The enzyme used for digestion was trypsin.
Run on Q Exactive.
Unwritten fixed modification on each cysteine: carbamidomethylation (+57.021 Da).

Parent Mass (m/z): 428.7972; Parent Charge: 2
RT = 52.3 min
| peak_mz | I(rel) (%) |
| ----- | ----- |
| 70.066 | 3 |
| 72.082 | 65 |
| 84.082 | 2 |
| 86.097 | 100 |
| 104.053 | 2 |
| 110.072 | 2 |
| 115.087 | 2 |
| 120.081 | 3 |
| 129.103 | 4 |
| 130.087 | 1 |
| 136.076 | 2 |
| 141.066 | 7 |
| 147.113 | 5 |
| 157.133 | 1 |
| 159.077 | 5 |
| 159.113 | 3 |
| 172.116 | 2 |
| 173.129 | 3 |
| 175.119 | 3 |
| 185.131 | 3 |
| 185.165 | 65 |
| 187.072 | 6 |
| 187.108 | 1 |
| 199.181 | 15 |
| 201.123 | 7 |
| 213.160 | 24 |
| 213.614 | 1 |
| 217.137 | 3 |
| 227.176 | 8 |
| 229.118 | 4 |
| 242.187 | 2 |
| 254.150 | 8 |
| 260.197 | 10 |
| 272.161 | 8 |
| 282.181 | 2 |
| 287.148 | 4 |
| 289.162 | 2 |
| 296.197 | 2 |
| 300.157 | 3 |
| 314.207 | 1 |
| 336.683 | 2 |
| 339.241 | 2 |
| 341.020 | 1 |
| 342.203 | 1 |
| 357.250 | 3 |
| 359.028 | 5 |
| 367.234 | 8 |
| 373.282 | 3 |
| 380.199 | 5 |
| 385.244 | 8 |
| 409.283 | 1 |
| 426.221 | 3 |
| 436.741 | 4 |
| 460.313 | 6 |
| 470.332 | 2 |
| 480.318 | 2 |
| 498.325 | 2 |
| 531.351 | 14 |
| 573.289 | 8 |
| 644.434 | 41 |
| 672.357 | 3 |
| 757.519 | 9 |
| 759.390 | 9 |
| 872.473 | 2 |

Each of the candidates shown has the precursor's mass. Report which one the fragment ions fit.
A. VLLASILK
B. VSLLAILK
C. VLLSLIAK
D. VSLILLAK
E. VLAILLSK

VLLASILK (A).

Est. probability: 99%
Interpreted peaks:
- V immonium, 72.08
- K-NH3 immonium, 84.08
- L/I immonium, 86.10
- y1-H2O, 129.10
- y1-NH3, 130.09
- AS-H2O internal, 141.07
- y1, 147.11
- LA-CO internal, 157.13
- AS internal, 159.08
- SI-CO internal, 173.13
- LA internal, 185.13
- a2, 185.17
- LL-CO internal, 199.18
- SI internal, 201.12
- b2, 213.16
- LL internal, 227.18
- y2-H2O, 242.19
- LAS-H2O internal, 254.15
- y2, 260.20
- LAS internal, 272.16
- y6-NH3++, 314.21
- y3, 373.28
- LLAS internal, 385.24
- y4, 460.31
- y5, 531.35
- y6, 644.43
- y7, 757.52